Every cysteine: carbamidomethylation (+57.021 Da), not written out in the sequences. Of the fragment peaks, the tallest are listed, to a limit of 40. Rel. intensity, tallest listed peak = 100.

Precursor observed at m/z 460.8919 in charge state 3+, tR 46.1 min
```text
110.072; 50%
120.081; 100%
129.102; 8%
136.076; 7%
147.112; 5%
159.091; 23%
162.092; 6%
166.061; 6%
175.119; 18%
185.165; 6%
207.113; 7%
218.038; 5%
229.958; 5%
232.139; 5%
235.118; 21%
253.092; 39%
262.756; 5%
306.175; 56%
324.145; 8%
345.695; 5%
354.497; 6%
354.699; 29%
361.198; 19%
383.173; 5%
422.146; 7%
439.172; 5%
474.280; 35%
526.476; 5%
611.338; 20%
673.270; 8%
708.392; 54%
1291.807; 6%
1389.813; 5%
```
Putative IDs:
#1 FSWHDPHLWR - 0.99
Molecular formula: C67H85N19O14
Monoisotopic mass: 1379.6523 Da
Error: +1.1 ppm
Share of listed intensity explained: 84%
Bonds covered: 5 of 9
Taxon: Homo sapiens
Precursor neutral mass: 1379.654 Da
Order not shown by the fragments: F1-D5
What each peak is:
Imm-F	120.081
y4²⁺	306.175
y5	708.392
Imm-H	110.072
internal HD	253.092
y3	474.280
y5²⁺	354.699
Imm-W	159.091
internal PH	235.118
y4	611.338
y2	361.198
y1	175.119
internal WH	324.145
b5	673.270
a2	207.113
internal WHD	439.172

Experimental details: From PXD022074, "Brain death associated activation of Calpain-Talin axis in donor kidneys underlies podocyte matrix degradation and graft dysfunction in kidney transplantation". The sample was taken from Homo sapiens. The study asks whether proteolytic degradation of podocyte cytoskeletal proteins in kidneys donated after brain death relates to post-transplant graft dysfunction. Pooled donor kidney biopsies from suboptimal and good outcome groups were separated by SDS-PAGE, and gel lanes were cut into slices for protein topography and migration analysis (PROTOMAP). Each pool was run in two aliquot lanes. Experimental condition: run type: fraction series; material: kidney cortex biopsy, pooled; fraction: gel slice 16. The proteins underwent trypsin digestion. Instrument = Q Exactive HF.